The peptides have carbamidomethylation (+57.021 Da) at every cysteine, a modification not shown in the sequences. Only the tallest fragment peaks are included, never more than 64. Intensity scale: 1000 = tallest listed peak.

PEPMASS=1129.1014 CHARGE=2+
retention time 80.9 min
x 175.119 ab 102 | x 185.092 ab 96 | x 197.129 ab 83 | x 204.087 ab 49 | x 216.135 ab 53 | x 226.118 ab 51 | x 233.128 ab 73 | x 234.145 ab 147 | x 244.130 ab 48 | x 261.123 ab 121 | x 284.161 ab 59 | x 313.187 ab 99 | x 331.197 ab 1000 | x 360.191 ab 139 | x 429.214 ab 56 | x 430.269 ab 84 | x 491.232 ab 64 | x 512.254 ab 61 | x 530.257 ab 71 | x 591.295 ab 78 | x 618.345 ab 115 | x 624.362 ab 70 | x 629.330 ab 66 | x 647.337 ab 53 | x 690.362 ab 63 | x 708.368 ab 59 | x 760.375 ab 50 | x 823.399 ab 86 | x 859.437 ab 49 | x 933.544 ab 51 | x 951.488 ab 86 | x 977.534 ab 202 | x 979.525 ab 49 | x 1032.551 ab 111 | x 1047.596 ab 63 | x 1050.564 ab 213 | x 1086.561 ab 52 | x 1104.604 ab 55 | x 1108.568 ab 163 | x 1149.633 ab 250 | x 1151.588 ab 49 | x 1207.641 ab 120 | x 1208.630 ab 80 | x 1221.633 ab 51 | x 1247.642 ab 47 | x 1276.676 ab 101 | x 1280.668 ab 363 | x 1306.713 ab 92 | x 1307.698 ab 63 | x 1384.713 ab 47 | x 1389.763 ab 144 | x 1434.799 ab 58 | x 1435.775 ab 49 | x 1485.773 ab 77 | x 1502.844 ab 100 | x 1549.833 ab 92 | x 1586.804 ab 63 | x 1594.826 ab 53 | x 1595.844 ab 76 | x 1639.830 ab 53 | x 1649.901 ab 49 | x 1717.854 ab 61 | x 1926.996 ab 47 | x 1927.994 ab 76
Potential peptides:
#1 LGFGSFVDKVVMPYVSTVPSK (99%)
Modifications: none | Chemical formula: C106H165N23O29S | Theoretical neutral mass: 2256.1864 Da | Intensity explained: 69% | Cleavages seen: 10 of 20 | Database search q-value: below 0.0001 | Protein match: Integrin beta (DPMN_036861, A0A9D4MDC5) | Observed mass: 2256.188 Da
Interpreted peaks: 331.197 -> y3, 1280.668 -> b12, 1149.633 -> b11, 1050.564 -> b10, 977.534 -> y9, 1108.568 -> y10, 234.145 -> y2, 360.191 -> PYV internal, 261.123 -> PY internal, 1207.641 -> y11, 618.345 -> y6, 1032.551 -> b10-H2O, 313.187 -> y3-H2O, 185.092 -> PS internal, 1549.833 -> y14, 1306.713 -> y12, 951.488 -> b9, 823.399 -> b8, 430.269 -> y4, 197.129 -> VP internal, 591.295 -> b6-H2O, 1927.994 -> b18 13C, 233.128 -> PY-CO internal, 491.232 -> VMPY internal, 690.362 -> b7-H2O, 284.161 -> VPS internal, 708.368 -> b7, 1434.799 -> y13, 647.337 -> PYVSTV internal, 216.135 -> y2-H2O, 1639.830 -> b15, 244.130 -> DK internal, 1926.996 -> b18

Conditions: Sample from Dreissena polymorpha. enzyme=trypsin. What were the spectra measured on? Q Exactive.